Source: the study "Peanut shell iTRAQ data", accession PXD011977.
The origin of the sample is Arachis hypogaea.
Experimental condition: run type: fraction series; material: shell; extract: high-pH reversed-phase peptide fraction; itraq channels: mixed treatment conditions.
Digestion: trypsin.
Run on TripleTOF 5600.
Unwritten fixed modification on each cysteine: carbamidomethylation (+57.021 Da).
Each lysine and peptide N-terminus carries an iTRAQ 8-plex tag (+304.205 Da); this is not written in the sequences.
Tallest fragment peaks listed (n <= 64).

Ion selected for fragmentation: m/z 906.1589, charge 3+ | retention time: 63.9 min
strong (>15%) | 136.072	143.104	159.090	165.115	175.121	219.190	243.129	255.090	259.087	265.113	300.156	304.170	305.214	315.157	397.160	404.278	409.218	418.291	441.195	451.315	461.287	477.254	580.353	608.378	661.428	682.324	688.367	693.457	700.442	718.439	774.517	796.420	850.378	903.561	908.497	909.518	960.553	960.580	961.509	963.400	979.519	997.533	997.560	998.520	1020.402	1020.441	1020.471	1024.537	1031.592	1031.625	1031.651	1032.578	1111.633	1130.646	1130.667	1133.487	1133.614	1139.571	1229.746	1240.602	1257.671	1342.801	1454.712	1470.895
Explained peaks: 175.121: y1 +R; 963.400: y9; 1020.441: y10 +G; 1133.487: y11 +L; 661.428: b4; 774.517: b5 +L; 903.561: b6 +E; 960.553: b7 +G; 1031.592: b8 +A; 1130.667: b9 +V; 1229.746: b10 +V; 1342.801: b11 +L; 1470.895: b13 +GA; 300.156: int. LEG; 305.214: whole tag
Leading candidate: TAALLEGAVVLGAILGGGSDDEVER, 99%
Formula: C110[13C]7H198N31[15N]O41
Precursor mass error: -1.8 ppm
Observed mass: 2715.455 Da
Order not fixed by the main ion series: T1-L4, G12-A13, G17-E24